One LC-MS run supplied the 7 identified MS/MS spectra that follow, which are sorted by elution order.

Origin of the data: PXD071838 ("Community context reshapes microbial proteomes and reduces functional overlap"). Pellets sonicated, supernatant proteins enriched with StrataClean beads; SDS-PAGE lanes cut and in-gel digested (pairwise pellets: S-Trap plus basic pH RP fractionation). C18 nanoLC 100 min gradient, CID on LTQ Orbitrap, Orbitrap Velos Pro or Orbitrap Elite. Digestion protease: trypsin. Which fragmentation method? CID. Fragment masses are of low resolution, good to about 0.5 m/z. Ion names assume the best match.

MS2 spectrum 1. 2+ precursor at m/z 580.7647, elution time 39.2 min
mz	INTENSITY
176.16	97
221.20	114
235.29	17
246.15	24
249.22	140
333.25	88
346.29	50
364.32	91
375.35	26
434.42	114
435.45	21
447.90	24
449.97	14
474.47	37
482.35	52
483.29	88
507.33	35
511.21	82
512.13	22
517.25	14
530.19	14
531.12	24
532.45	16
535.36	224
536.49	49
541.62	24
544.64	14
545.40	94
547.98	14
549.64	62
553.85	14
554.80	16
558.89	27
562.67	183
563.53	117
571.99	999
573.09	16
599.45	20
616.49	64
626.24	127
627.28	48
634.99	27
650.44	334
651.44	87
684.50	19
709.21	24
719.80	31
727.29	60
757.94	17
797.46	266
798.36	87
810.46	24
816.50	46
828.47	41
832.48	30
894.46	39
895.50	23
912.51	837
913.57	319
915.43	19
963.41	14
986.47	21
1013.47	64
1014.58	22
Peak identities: a2 = 221.20 | y2 = 246.15 | b2 = 249.22 | y3 = 333.25 | b3-H2O = 346.29 | b3 = 364.32 | y4 = 434.42 | y4 isotope = 435.45 | a4 = 483.29 | y9 2+ = 507.33 | b4 = 511.21 | b4 isotope = 512.13 | y5 = 535.36 | y5 isotope = 536.49 | prec-H2O 2+ = 571.99 | b5 = 626.24 | b5 isotope = 627.28 | y6 = 650.44 | y6 isotope = 651.44 | b6 = 727.29 | y7 = 797.46 | y7 isotope = 798.36 | b7-H2O = 810.46 | b7 = 828.47 | y8-H2O = 894.46 | y8 = 912.51 | y8 isotope = 913.57 | b8 = 915.43 | b9 = 986.47 | y9 = 1013.47 | y9 isotope = 1014.58
Best hit: FTDFDTTSAR
Probability: 99%
Matched intensity: 79% | Protein: Methionine synthase (SAMN02745229_03604, A0A1M6DX32) | Protein's organism: Butyrivibrio fibrisolvens | Order not fixed by the main ion series: none

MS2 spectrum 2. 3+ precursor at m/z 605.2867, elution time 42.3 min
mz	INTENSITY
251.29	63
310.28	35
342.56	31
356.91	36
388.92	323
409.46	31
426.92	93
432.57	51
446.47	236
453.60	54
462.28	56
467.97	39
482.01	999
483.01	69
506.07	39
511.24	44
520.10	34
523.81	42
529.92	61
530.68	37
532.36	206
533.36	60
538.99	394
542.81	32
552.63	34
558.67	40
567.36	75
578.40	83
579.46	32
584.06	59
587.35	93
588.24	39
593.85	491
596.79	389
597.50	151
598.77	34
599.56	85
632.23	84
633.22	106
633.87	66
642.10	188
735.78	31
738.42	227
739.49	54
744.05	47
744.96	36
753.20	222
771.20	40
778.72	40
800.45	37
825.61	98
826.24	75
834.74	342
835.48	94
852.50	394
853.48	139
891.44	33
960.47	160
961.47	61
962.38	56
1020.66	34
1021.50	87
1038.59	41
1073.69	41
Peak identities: y2 = 310.28 | b6 2+ = 388.92 | y7 2+ = 426.92 | b7 2+ = 446.47 | y8 2+ = 462.28 | b8 2+ = 482.01 | b4 = 532.36 | b4 isotope = 533.36 | b9 2+ = 538.99 | b10 2+ = 567.36 | prec-H2O 3+ = 599.56 | b11 2+ = 632.23 | y11 2+ = 642.10 | y6 = 738.42 | y6 isotope = 739.49 | b13 2+ = 753.20 | b14-H2O 2+ = 825.61 | b14 2+ = 834.74 | y7-NH3 = 835.48 | y7 = 852.50 | y7 isotope = 853.48 | b7 = 891.44 | y9-NH3 = 1021.50 | y9 = 1038.59
Best hit: VRFEPM[Oxidation]DANGEELYK
Probability: 99%
Matched intensity: 61% | Protein: Elongation factor G (fusA, A0A1M5ZRX4) | Protein's organism: Butyrivibrio fibrisolvens | Order not fixed by the main ion series: V1-E4, P5-M6, E12-L13

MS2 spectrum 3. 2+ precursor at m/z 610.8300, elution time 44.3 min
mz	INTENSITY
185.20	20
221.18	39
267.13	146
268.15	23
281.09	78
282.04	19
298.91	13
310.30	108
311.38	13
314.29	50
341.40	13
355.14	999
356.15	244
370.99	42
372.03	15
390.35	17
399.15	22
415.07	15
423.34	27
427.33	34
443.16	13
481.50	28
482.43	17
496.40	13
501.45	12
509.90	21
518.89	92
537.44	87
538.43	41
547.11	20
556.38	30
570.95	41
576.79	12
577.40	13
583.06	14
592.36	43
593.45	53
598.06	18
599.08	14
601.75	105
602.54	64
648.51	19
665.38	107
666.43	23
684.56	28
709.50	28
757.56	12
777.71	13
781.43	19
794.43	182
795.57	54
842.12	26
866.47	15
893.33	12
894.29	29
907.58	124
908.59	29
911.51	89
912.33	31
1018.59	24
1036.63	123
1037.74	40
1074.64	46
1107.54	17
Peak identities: b2 = 185.20 | y2 = 310.30 | b3 = 314.29 | y3 = 423.34 | b4 = 427.33 | y8-H2O 2+ = 509.90 | y8 2+ = 518.89 | y4 = 537.44 | b5 = 556.38 | prec-H2O 2+ = 601.75 | y5 = 665.38 | b6 = 684.56 | y6 = 794.43 | y6 isotope = 795.57 | y7 = 907.58 | y7 isotope = 908.59 | b8 = 911.51 | b8 isotope = 912.33 | y8-H2O = 1018.59 | y8 = 1036.63 | y8 isotope = 1037.74 | b9 = 1074.64
Best hit: IAELEQNIYK
Probability: 99%
Matched intensity: 38% | Protein: DNA polymerase I (polA, A0A1M5SWL2) | Protein's organism: Butyrivibrio fibrisolvens | Order not fixed by the main ion series: I1-A2

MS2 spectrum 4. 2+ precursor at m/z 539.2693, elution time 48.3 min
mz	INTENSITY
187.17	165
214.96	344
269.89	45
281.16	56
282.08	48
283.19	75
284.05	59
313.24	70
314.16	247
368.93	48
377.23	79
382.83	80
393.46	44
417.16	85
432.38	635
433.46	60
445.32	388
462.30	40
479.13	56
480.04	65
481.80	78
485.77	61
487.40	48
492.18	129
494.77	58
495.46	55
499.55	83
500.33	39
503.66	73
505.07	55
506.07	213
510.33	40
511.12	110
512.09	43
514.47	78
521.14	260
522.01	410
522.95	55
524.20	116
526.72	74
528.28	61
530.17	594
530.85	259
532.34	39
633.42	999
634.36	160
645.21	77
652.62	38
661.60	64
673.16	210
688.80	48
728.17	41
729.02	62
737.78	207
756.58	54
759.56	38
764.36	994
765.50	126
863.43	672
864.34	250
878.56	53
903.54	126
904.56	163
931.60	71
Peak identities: a2 = 187.17 | b2 = 214.96 | b3 = 314.16 | a4 = 417.16 | y7 2+ = 432.38 | b4 = 445.32 | b5-H2O = 524.20 | prec-H2O 2+ = 530.17 | y5 = 633.42 | y5 isotope = 634.36 | y6 = 764.36 | y6 isotope = 765.50 | y7 = 863.43 | y7 isotope = 864.34 | b8 = 931.60
Best hit: DVVMPEIM[Oxidation]K
Probability: 95%
Matched intensity: 57% | Protein: DNA-directed RNA polymerase subunit beta (rpoB, A0A1M5ZRY5) | Protein's organism: Butyrivibrio fibrisolvens | Order not fixed by the main ion series: D1-V2, P5-M8

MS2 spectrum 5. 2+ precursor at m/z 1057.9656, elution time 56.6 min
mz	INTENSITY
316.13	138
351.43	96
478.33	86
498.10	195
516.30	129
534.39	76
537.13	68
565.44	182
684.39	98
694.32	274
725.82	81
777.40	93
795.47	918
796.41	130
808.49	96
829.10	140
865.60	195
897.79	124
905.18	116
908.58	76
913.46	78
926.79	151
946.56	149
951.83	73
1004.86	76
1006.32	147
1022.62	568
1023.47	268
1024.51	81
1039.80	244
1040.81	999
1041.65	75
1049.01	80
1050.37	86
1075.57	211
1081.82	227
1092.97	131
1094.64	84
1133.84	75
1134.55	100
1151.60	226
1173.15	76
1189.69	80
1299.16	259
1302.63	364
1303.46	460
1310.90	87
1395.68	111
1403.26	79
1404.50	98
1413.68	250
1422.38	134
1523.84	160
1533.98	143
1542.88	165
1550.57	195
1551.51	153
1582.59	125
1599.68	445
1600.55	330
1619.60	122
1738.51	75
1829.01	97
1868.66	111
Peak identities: y4 = 478.33 | b5-H2O = 498.10 | b5 = 516.30 | y5 = 565.44 | b7-H2O = 684.39 | y6 = 694.32 | y7-H2O = 777.40 | y7 = 795.47 | y7 isotope = 796.41 | y8 = 908.58 | b9-H2O = 946.56 | y9 = 1022.62 | y9 isotope = 1023.47 | prec-H2O 2+ = 1049.01 | b10-H2O = 1075.57 | y10-H2O = 1133.84 | y10-NH3 = 1134.55 | y10 = 1151.60 | b11-H2O = 1189.69 | b12-H2O = 1302.63 | b12-NH3 = 1303.46 | y12-H2O = 1395.68 | b13-NH3 = 1404.50 | y12 = 1413.68 | y13 = 1542.88 | b14 = 1550.57 | b14 isotope = 1551.51 | y14 = 1599.68 | y14 isotope = 1600.55 | b15-H2O = 1619.60
Best hit: EGVTEGEDFENLTESTETK
Probability: 99%
Matched intensity: 57% | Protein: DUF4340 domain-containing protein (SAMN02745229_02947, A0A1M6AF68) | Protein's organism: Butyrivibrio fibrisolvens | Order not fixed by the main ion series: E1-E5, D8-F9, T16-K19

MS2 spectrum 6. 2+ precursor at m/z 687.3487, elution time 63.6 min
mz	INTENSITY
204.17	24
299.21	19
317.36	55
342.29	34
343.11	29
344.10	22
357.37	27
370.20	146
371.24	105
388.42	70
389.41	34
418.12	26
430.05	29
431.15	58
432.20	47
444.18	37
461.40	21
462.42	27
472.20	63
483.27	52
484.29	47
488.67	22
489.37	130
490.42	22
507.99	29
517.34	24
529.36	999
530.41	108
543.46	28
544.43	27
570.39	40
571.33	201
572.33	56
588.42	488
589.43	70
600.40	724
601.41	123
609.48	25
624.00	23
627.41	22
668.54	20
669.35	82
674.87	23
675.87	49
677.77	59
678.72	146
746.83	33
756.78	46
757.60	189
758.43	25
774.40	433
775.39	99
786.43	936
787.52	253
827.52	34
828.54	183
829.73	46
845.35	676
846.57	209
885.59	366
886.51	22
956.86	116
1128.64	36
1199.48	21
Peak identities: y3-H2O = 299.21 | y3 = 317.36 | a5 = 461.40 | b5-NH3 = 472.20 | b5 = 489.37 | b5 isotope = 490.42 | y5 = 529.36 | y5 isotope = 530.41 | b6-H2O = 570.39 | b6-NH3 = 571.33 | b6-NH3 isotope = 572.33 | b6 = 588.42 | b6 isotope = 589.43 | y6 = 600.40 | y6 isotope = 601.41 | y11 2+ = 609.48 | prec-H2O 2+ = 678.72 | b7-NH3 = 757.60 | b7-NH3 isotope = 758.43 | b7 = 774.40 | b7 isotope = 775.39 | y7 = 786.43 | y7 isotope = 787.52 | b8-H2O = 827.52 | b8-NH3 = 828.54 | b8-NH3 isotope = 829.73 | b8 = 845.35 | y8 = 885.59 | y8 isotope = 886.51 | b11 = 1128.64
Best hit: GVNFAVWAPDAAR
Probability: 99%
Matched intensity: 80% | Protein: 1,4-alpha-glucan branching enzyme (SAMN02745229_00033, A0A1M5PM82) | Protein's organism: Butyrivibrio fibrisolvens | Order not fixed by the main ion series: G1-V2, N3-A5, P9-D10, A12-R13

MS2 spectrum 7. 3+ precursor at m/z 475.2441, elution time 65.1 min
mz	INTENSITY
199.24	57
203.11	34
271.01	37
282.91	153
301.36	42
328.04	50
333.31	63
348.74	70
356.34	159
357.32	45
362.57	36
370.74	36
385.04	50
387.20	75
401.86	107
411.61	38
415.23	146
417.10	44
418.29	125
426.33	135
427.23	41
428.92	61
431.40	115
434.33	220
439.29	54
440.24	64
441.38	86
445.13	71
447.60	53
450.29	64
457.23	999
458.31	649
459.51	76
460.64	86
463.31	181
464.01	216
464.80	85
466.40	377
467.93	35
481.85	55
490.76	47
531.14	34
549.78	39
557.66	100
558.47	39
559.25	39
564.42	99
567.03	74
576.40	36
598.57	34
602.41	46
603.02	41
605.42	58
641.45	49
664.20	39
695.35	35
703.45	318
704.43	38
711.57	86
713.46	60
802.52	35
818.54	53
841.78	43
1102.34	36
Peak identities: b2 = 203.11 | y5 2+ = 282.91 | y6 2+ = 356.34 | b5-H2O = 426.33 | b5-H2O isotope = 427.23 | y8 2+ = 434.33 | y4 = 463.31 | b6 = 557.66 | b6 isotope = 558.47 | y5 = 564.42 | y6 = 711.57 | b8 = 713.46
Best hit: SDAGIIGVFTSNSR
Probability: 90%
Matched intensity: 20% | Protein: Ribonuclease R (rnr, A0A1M5QF92) | Protein's organism: Butyrivibrio fibrisolvens | Order not fixed by the main ion series: S1-D2, A3-I6, G7-V8, S11-R14